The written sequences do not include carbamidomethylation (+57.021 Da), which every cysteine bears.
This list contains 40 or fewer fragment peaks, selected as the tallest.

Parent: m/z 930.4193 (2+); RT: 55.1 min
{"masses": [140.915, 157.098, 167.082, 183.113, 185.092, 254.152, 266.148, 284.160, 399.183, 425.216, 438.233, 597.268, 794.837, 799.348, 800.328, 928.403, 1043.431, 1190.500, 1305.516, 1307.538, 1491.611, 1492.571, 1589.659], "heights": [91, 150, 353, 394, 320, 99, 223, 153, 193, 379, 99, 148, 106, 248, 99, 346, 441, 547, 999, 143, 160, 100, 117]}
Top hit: VTAPSVN(+0.98)FDETTGDYSR
Confidence: 0.99
Molecular formula: C79H118N20O32
Theoretical neutral mass: 1858.8221 Da
Mass error: +1.0 ppm
Intensity explained: 84%
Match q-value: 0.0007
Protein: Large ribosomal subunit protein bL32 (rpmF, Q97NB7)
Observed mass: 1858.824 Da
Residues the ladder does not order: V1-A3, S5-V6, G13-D14, Y15-R17
Fragment matches:
- y3, 425.216
- y5, 597.268
- y7, 799.348
- y8, 928.403
- y9, 1043.431
- y10, 1190.500
- y11, 1305.516
- y13, 1491.611
- y14++, 794.837
- b2-H2O, 183.113
- b3-H2O, 254.152
- b5-H2O, 438.233
- PS-CO internal, 157.098
- PS-H2O internal, 167.082
- PS internal, 185.092
- PSV internal, 284.160

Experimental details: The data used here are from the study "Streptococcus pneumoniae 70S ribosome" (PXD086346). The sample comes from Streptococcus pneumoniae TIGR4. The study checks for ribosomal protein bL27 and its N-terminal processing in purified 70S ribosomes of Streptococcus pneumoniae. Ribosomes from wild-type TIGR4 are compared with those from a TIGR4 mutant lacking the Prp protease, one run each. Recorded for this sample: strain: TIGR4; material: purified 70S ribosome; genotype: wild type; extract: in-gel trypsin digest, three gel slices. Cleaved with trypsin. Note that the instrument was Q Exactive HF.